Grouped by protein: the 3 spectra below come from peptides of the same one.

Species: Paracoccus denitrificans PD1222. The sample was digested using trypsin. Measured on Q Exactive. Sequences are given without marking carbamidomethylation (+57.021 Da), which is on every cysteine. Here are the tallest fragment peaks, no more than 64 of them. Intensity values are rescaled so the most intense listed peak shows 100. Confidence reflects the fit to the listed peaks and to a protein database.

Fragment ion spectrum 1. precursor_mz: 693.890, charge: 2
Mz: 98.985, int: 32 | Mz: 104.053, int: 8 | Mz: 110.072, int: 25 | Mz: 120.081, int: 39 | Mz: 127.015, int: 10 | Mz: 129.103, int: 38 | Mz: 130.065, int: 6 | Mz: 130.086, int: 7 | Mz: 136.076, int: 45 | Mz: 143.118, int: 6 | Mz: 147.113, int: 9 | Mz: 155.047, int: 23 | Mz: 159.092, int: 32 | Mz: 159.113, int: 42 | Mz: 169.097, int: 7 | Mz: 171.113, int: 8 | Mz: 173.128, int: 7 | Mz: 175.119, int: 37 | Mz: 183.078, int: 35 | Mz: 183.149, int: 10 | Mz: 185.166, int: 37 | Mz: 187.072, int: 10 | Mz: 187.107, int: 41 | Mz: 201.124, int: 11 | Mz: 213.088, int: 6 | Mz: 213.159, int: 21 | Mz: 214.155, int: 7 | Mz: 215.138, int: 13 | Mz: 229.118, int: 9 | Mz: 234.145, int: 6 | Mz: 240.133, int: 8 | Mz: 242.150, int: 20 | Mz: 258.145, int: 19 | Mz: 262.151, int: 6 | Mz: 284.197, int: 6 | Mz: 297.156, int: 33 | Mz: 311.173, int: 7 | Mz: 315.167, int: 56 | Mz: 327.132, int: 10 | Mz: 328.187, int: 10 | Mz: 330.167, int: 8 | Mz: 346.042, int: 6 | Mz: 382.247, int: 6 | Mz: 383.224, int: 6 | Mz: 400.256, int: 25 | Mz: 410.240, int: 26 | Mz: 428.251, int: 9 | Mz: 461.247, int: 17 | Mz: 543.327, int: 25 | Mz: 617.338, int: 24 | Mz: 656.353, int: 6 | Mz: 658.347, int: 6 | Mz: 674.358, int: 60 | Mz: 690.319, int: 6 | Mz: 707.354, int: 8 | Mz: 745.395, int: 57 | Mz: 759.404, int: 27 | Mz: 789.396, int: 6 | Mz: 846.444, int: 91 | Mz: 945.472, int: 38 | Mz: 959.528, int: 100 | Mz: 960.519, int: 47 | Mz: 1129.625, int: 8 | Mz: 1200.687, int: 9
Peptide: SVAGILTAGGVAQSR
P(correct): 99%
Interpreted peaks: 143.118 VA-CO internal, 159.113 a2, 169.097 b2-H2O, 171.113 VA internal, 175.119 y1, 187.107 b2, 215.138 LT internal, 240.133 b3-H2O, 242.150 AGI internal, 258.145 b3, 262.151 y2, 284.197 GIL internal, 297.156 b4-H2O, 315.167 b4, 400.256 a5, 410.240 b5-H2O, 428.251 b5, 461.247 y4, 617.338 y6, 656.353 y7-H2O, 674.358 y7, 745.395 y8, 846.444 y9, 959.528 y10, 1129.625 y12

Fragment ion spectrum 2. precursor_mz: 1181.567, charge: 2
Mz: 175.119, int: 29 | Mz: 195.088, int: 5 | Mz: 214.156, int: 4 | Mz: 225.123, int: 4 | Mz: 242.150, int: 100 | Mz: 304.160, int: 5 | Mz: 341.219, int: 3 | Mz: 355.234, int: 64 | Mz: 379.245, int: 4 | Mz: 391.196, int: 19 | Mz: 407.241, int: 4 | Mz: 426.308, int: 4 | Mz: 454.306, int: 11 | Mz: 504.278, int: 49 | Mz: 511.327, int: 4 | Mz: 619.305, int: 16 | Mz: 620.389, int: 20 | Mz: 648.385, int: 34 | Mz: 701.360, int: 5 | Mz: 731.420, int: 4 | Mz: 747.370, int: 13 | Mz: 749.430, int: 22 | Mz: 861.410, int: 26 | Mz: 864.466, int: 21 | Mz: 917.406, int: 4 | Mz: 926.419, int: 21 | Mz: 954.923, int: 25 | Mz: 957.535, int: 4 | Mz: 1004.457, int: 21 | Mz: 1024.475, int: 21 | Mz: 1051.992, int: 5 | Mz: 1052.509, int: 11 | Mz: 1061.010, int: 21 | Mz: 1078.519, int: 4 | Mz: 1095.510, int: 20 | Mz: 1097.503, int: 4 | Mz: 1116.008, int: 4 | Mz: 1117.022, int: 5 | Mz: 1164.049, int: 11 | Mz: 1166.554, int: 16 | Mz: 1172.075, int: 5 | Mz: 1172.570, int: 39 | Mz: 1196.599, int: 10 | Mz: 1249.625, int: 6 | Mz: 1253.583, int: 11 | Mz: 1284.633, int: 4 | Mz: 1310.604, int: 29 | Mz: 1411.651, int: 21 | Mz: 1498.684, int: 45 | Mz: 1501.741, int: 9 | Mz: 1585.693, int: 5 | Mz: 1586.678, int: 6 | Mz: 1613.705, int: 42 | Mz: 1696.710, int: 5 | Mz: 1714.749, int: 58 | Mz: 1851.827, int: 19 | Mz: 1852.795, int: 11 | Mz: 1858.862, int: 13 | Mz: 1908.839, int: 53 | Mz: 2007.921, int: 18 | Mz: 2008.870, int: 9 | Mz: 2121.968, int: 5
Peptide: IQIVGHTDSTGSAAYNQDLSER
P(correct): 99%
Interpreted peaks: 175.119 y1, 195.088 GH internal, 214.156 a2, 225.123 b2-NH3, 242.150 b2, 304.160 y2, 341.219 QIV internal, 355.234 b3, 391.196 y3, 407.241 IVGH internal, 426.308 a4, 454.306 b4, 504.278 y4, 511.327 b5, 619.305 y5, 620.389 a6, 648.385 b6, 731.420 b7-H2O, 747.370 y6, 749.430 b7, 861.410 y7, 864.466 b8, 917.406 y17-H2O^2, 926.419 y17^2, 954.923 y18^2, 1004.457 y19^2, 1024.475 y8, 1051.992 y20-H2O^2, 1061.010 y20^2, 1095.510 y9, 1116.008 y21-H2O^2, 1166.554 y10, 1172.570 parent-H2O^2, 1196.599 b12, 1249.625 b13-H2O, 1253.583 y11, 1310.604 y12, 1411.651 y13, 1498.684 y14, 1501.741 b15, 1613.705 y15, 1714.749 y16, 1851.827 y17, 1858.862 b18, 1908.839 y18, 2007.921 y19

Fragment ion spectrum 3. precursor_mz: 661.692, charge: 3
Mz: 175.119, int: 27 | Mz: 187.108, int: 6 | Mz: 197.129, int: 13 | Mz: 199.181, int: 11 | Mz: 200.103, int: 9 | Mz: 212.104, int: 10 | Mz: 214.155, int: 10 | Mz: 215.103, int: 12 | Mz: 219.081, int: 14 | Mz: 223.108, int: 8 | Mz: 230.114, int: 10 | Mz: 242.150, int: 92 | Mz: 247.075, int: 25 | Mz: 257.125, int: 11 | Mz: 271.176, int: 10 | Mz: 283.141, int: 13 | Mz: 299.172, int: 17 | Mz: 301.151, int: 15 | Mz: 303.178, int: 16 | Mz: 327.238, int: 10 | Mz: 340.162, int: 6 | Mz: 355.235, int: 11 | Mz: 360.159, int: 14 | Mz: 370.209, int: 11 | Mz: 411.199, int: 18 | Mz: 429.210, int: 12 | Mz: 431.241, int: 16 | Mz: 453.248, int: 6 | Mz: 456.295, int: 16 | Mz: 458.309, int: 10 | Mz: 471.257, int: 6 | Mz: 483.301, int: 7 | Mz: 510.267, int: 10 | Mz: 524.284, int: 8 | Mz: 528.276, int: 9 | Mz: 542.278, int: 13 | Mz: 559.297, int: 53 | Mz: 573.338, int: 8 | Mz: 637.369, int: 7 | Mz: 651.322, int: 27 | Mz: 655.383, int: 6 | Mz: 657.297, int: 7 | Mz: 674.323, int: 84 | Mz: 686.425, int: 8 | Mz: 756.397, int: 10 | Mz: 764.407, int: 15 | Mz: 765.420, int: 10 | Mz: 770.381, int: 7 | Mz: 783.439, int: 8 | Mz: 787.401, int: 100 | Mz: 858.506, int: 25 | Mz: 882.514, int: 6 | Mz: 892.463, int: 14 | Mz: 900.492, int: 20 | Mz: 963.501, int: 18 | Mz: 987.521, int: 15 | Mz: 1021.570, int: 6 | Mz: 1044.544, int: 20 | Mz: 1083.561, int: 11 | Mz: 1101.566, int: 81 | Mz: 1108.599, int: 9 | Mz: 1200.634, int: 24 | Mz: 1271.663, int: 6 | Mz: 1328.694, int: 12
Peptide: GAIIGATAGAVGGSILDQQQR
P(correct): 99%
Interpreted peaks: 175.119 y1, 200.103 AGA internal, 212.104 GAT-H2O internal, 214.155 a3, 230.114 GAT internal, 242.150 b3, 257.125 QQ internal, 299.172 AGAV internal, 301.151 GATA internal, 303.178 y2, 327.238 a4, 355.235 b4, 431.241 y3, 559.297 y4, 637.369 b8-H2O, 655.383 b8, 657.297 y5-NH3, 674.323 y5, 765.420 b10-H2O, 770.381 y6-NH3, 783.439 b10, 787.401 y6, 882.514 b11, 900.492 y7, 987.521 y8, 1044.544 y9, 1101.566 y10, 1200.634 y11, 1271.663 y12, 1328.694 y13

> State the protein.
OmpA/MotB domain protein (Pden_2875, A1B615).

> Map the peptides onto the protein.
GAIIGATAGAVGGSILDQQQR (61-81), IQIVGHTDSTGSAAYNQDLSER (141-162), SVAGILTAGGVAQSR (166-180).

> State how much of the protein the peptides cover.
Coverage: 58 of 215 residues, 27%.